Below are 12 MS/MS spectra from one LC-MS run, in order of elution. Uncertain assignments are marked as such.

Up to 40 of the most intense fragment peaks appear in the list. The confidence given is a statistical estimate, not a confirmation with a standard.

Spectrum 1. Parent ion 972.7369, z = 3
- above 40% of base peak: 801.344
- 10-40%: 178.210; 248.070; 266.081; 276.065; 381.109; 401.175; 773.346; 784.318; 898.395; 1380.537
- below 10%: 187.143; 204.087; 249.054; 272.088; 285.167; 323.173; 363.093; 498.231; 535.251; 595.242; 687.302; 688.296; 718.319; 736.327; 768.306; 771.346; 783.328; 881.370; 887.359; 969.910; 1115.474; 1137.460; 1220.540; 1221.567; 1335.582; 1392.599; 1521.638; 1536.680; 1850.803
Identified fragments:
| m/z | ion |
|---|---|
| 248.070 | y2-18 |
| 266.081 | y2 |
| 276.065 | int(DC(cam)) |
| 285.167 | b2 |
| 323.173 | int(PPQ) |
| 363.093 | y3-18 |
| 381.109 | y3 |
| 401.175 | b6^2 |
| 498.231 | b8^2 |
| 535.251 | int(PPPQN(deam)) |
| 595.242 | y5 |
| 687.302 | b5 |
| 688.296 | b12-17^2 |
| 773.346 | a6 |
| 783.328 | b6-18 |
| 784.318 | b6-17 |
| 801.344 | b6 |
| 881.370 | b7-17 |
| 898.395 | b7 |
| 1220.540 | b10 |
| 1335.582 | b11 |
| 1380.537 | y13 |
| 1392.599 | b12 |
| 1536.680 | b14 |
Ranked matches:
1) QRQC(cam)NNPPPQN(deam)GGSPC(cam)SGPASETLDC(cam)S	90%
PTMs: carbamidomethylation on C4, deamidation on N11, carbamidomethylation on C16 and carbamidomethylation on C26; Error: +0.7 ppm; Residues whose order the peaks leave open: Q1-R2, Q3-N5, P9-Q10, G13-S14, P15-E22, T23-L24, C26-S27

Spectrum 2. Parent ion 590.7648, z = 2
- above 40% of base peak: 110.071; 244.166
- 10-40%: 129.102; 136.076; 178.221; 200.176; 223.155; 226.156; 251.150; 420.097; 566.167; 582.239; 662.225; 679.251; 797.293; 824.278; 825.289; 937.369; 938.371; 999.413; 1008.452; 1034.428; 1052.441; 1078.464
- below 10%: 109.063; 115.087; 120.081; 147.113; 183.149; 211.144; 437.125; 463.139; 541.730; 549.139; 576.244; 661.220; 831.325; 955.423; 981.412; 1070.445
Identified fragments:
| m/z | ion |
|---|---|
| 110.071 | imm. H |
| 129.102 | y1-18 |
| 136.076 | imm. Y |
| 147.113 | y1 |
| 183.149 | int(LP-28) |
| 211.144 | int(LP) |
| 223.155 | a2 |
| 226.156 | y2-18 |
| 244.166 | y2 |
| 251.150 | b2 |
| 661.220 | b5 |
| 824.278 | b6 |
| 937.369 | b7 |
| 938.371 | b7 iso1 |
| 1034.428 | b8 |
Ranked matches:
1) HIDELYLPK with an iron(III) ion in place of three protons (+52.911 Da) (unlocalised)	90%

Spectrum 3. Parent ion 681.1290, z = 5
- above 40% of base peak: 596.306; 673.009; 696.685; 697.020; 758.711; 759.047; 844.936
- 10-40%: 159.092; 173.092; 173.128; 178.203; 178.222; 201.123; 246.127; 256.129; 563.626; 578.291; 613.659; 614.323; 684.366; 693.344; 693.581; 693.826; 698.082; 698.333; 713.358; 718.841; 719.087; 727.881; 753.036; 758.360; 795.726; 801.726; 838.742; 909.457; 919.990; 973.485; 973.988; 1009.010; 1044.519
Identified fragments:
| m/z | ion |
|---|---|
| 159.092 | imm. W |
| 173.092 | b2 |
| 173.128 | int(TV-28) |
| 201.123 | int(TV) |
| 256.129 | b3-18 |
| 563.626 | y14^3 |
| 596.306 | b7-18 |
| 673.009 | y17^3 |
| 684.366 | y11^2 |
| 696.685 | y18^3 |
| 697.020 | y18^3 iso1 |
| 713.358 | y6 |
| 727.881 | y12^2 |
| 758.711 | y19^3 |
| 759.047 | y19^3 iso1 |
| 801.726 | y20^3 |
| 844.936 | y14^2 |
| 909.457 | y15^2 |
| 973.485 | y16^2 |
| 973.988 | y16^2 iso1 |
| 1009.010 | y17^2 |
| 1044.519 | y18^2 |
Ranked matches:
1) ATTVT(-h2o)GTPC(cam)QEWAAQEPHSHRIFTPETNPR	15%
2) ATTVTGT(-h2o)PC(cam)QEWAAQEPHSHRIFTPETNPR	15%
3) ATT(-h2o)VTGTPC(cam)QEWAAQEPHSHRIFTPETNPR	5%
Positional isomers that this scan does not fully resolve.

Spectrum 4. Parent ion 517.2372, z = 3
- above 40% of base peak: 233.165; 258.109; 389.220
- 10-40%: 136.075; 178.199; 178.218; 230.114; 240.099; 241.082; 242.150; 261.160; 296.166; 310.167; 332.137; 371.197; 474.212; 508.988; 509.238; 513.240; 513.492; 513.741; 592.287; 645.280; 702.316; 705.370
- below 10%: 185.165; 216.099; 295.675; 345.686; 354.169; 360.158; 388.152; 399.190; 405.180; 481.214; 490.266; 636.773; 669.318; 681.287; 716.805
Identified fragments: no assignments
Ranked matches: none found

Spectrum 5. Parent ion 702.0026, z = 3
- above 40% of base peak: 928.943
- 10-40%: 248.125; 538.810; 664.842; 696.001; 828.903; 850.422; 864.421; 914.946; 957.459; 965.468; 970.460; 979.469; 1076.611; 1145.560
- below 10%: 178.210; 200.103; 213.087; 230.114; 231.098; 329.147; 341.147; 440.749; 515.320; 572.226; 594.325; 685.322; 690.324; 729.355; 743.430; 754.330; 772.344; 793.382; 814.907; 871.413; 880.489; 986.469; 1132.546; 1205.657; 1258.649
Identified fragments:
| m/z | ion |
|---|---|
| 230.114 | y2-18 |
| 231.098 | y2-17 |
| 248.125 | y2 |
| 572.226 | b5 |
| 664.842 | b12^2 |
| 696.001 | p-18^3 |
| 754.330 | b7-18 |
| 772.344 | b7 |
| 793.382 | b14^2 |
| 828.903 | b15^2 |
| 864.421 | b16^2 |
| 871.413 | b8 |
| 928.943 | b17^2 |
| 970.460 | b18-18^2 |
| 979.469 | b18^2 |
| 1132.546 | y10 |
Ranked matches:
1) C(pyrocam)RGQSISVTSIRPC(cam)AAETQ	70%

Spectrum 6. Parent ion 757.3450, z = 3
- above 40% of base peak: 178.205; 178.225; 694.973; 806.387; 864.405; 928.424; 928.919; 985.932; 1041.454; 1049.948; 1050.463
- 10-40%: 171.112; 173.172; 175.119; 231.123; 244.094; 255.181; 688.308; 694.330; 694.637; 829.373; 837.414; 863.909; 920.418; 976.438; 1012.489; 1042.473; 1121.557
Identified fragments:
| m/z | ion |
|---|---|
| 171.112 | b2 |
| 175.119 | y1 |
| 244.094 | int(QD) |
| 806.387 | y12^2 |
| 829.373 | y6 |
| 863.909 | y13^2 |
| 864.405 | y13^2 iso1 |
| 928.424 | y14^2 |
| 928.919 | y14^2 iso1 |
| 976.438 | y7 |
| 985.932 | y15^2 |
| 1041.454 | y16-17^2 |
| 1049.948 | y16^2 |
Ranked matches:
1) GLQDEDGYRMKFAC(cam)YYPR selected as M+1	90%
PTMs: carbamidomethylation on C14; Residues whose order the peaks leave open: G1-L2, G7-K11, A13-P17

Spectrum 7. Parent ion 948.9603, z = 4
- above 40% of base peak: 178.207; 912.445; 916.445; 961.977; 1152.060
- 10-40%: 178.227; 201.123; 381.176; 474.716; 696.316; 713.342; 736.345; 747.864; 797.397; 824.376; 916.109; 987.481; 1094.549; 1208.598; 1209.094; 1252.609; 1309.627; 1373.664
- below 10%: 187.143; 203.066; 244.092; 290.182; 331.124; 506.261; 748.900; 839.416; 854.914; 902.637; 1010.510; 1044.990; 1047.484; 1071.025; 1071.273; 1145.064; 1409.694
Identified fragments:
| m/z | ion |
|---|---|
| 187.143 | a2 |
| 201.123 | int(LS) |
| 203.066 | int(SD) |
| 244.092 | int(DQ) |
| 290.182 | y2 |
| 331.124 | int(SDQ) |
| 381.176 | int(PPAD) |
| 474.716 | y8^2 |
| 506.261 | y4 |
| 736.345 | y6 |
| 912.445 | b16^2 |
| 916.109 | b25^3 |
| 916.445 | b25^3 iso1 |
| 961.977 | b17^2 |
| 1010.510 | b9 |
| 1047.484 | y9 |
| 1094.549 | b20^2 |
| 1152.060 | b21^2 |
| 1208.598 | b22^2 |
| 1209.094 | b22^2 iso1 |
| 1309.627 | b24^2 |
| 1373.664 | b25^2 |
Ranked matches:
1) TLDPERLGQEGVQREDVPPADLSDQVPDTESETR(me)	30%
2) TLDPERLGQEGVQREDVPPADLSDQVPDTESE(me)TR	10%
Positional isomers that this scan does not fully resolve.

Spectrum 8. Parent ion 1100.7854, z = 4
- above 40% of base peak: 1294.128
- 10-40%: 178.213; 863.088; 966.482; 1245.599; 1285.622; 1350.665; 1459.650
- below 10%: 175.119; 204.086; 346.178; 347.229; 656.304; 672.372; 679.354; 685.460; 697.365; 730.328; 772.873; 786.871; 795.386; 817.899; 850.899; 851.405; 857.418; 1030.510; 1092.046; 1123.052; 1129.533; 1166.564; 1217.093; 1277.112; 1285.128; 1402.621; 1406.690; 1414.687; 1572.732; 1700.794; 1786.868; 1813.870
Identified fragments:
| m/z | ion |
|---|---|
| 175.119 | y1 |
| 346.178 | b3 |
| 672.372 | y5 |
| 679.354 | b6-18 |
| 697.365 | b6 |
| 730.328 | b14^2 |
| 786.871 | b15^2 |
| 817.899 | y13^2 |
| 850.899 | b16^2 |
| 851.405 | b16^2 iso1 |
| 863.088 | y23^3 |
| 966.482 | y16^2 |
| 1030.510 | y17^2 |
| 1123.052 | y19^2 |
| 1129.533 | b10 |
| 1166.564 | y20^2 |
| 1217.093 | y21^2 |
| 1245.599 | y22^2 |
| 1285.128 | y23-18^2 |
| 1285.622 | y23-17^2 |
| 1294.128 | y23^2 |
| 1350.665 | y24^2 |
| 1402.621 | b13 |
| 1414.687 | y25^2 |
| 1459.650 | b14 |
| 1572.732 | b15 |
| 1700.794 | b16 |
| 1813.870 | b17 |
Ranked matches:
1) TPFITHPGYDTGN(deam)GIQLPGTSGQQPTVGQQMIFEEHGFRR	85%
PTMs: deamidation on N13; Error: +1.0 ppm; Taxon: Macaca mulatta; Residues whose order the peaks leave open: T1-F3, I4-H6, P7-D10, T11-N13, G22-Q23, P25-V27, G28-E35, H36-R39

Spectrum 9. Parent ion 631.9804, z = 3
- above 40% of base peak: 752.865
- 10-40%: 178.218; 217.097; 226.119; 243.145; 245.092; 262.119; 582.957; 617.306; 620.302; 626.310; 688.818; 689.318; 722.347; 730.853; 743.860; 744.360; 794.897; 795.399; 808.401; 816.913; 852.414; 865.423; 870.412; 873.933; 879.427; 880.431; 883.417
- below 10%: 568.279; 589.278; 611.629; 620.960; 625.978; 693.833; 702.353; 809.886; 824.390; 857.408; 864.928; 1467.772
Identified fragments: no assignments
Ranked matches: not identified

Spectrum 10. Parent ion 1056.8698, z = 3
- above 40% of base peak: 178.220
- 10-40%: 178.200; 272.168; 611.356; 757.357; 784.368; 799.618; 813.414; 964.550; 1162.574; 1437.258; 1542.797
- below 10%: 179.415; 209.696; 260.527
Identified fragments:
| m/z | ion |
|---|---|
| 272.168 | y2 |
| 611.356 | y5 |
| 784.368 | b7 |
| 813.414 | b15^2 |
| 1162.574 | y9 |
| 1542.797 | y13 |
Ranked matches:
1) KSC(cam)HTGLGRSAGWNIPIGLLYC(cam)DLPEPR selected as M+1	60%

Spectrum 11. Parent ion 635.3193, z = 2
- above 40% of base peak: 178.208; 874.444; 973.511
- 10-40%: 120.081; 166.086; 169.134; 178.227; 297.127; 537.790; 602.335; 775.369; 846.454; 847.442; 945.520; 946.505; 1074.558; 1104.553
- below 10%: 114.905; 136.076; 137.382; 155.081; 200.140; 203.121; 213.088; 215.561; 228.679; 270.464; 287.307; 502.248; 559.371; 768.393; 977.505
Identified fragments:
| m/z | ion |
|---|---|
| 120.081 | imm. F |
| 166.086 | y1 |
| 200.140 | a2 |
| 297.127 | y2 |
| 775.369 | b6 |
| 874.444 | b7 |
| 945.520 | a8 |
| 973.511 | b8 |
| 1104.553 | b9 |
Ranked matches:
1) NIDREFVVMF	80%

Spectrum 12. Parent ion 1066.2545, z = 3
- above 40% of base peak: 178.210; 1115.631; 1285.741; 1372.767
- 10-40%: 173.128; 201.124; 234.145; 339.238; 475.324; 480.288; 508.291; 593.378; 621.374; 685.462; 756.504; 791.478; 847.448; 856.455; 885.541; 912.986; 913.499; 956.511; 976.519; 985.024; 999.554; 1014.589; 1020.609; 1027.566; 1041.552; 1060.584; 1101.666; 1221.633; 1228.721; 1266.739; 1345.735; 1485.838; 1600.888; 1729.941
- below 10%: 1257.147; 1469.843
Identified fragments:
| m/z | ion |
|---|---|
| 173.128 | a2 |
| 201.124 | b2 |
| 234.145 | y2 |
| 339.238 | int(PLK) |
| 475.324 | y4 |
| 508.291 | b5 |
| 593.378 | a6 |
| 621.374 | b6 |
| 685.462 | y6 |
| 756.504 | y7 |
| 791.478 | b8 |
| 847.448 | b17-18^2 |
| 856.455 | b17^2 |
| 885.541 | y8 |
| 912.986 | b18^2 |
| 956.511 | b19^2 |
| 976.519 | b20-17^2 |
| 985.024 | b20^2 |
| 999.554 | y29^3 |
| 1014.589 | y9 |
| 1020.609 | b10 |
| 1041.552 | b21^2 |
| 1060.584 | p-17^3 |
| 1101.666 | b11-18 |
| 1115.631 | y10 |
| 1228.721 | y11 |
| 1266.739 | b12 |
| 1285.741 | y12 |
| 1372.767 | y13 |
| 1485.838 | y14 |
| 1600.888 | y15 |
Ranked matches:
1) TVLGHLGITKVFSN(deam)GADLSGITEEAPLKLSK	90%
PTMs: deamidation on N14; Error: +0.8 ppm; Residues whose order the peaks leave open: T1-V2, L3-H5, G7-I8, T9-K10, V11-F12, S13-A16, P26-L27, K28-L29, S30-K31

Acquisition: Organism: Macaca mulatta. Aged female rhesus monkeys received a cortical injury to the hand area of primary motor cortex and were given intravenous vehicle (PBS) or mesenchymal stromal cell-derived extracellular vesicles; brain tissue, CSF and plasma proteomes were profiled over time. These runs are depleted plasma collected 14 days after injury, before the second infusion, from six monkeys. Sample details: material: depleted plasma; health: cortical injury of primary motor cortex; time: 14 days after injury (before second infusion). enzyme=trypsin. Measured on Orbitrap Fusion Lumos (HCD).